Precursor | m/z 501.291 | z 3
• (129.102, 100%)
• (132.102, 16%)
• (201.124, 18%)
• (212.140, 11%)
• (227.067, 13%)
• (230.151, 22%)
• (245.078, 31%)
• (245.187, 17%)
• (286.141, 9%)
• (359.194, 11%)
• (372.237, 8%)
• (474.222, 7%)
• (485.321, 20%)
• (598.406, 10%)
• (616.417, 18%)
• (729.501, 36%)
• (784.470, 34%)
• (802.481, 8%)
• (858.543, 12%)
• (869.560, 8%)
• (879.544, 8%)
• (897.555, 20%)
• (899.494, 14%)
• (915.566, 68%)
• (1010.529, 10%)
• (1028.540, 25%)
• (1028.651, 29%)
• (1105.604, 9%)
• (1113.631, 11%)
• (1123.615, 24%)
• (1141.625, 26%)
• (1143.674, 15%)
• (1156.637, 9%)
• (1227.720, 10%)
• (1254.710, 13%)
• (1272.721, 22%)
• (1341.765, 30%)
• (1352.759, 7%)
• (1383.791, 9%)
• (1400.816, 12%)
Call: TKEDLGEIRSKLL
Certainty: very high, 99%
Elemental formula: C65H116N18O22 | Share of listed intensity explained: 56% | Source protein: Large ribosomal subunit protein uL10 (rplp-0, Q93572) | Protein positions: 91-103 | Organism: Caenorhabditis elegans | Observed mass: 1500.851 Da
Labelled peaks:
132.102 → y1
212.140 → b2-H2O
227.067 → int(ED-H2O)
230.151 → b2
245.078 → int(ED)
245.187 → y2
286.141 → int(DLG)
359.194 → b3
372.237 → int(RSK)
474.222 → b4
485.321 → int(IRSK)
598.406 → y5-H2O
616.417 → y5
729.501 → y6
858.543 → y7
897.555 → y8-H2O
915.566 → y8
1028.651 → y9
1143.674 → y10
1254.710 → y11-H2O
1272.721 → y11
1352.759 → b12-H2O
1383.791 → y12-NH3
1400.816 → y12

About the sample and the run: Material from Caenorhabditis elegans was analysed. The study asks whether the disordered C-terminal domain of the synaptonemal complex protein SYP-4 carries phosphorylation sites that regulate meiotic crossovers in C. elegans. HA-tagged SYP-4 was immunoprecipitated from meiotic nuclei of synchronised young adults (three biological replicates; two trypsin-digested, one chymotrypsin-digested) and analysed for phosphosites. There are no treatment or genotype comparisons. Sample details: strain: syp-4::ha(ie29); gfp::cosa-1(meIs8); genotype: HA-tagged SYP-4, GFP-tagged COSA-1; material: meiotic nuclei from germline; time: young adult (48 hours after L1); medium: peptone-enriched nematode growth medium with E. coli OP50; treatment: bait: anti-HA antibody (SYP-4::HA); extract: anti-HA immunoprecipitation, in-gel digestion. enzyme=chymotrypsin.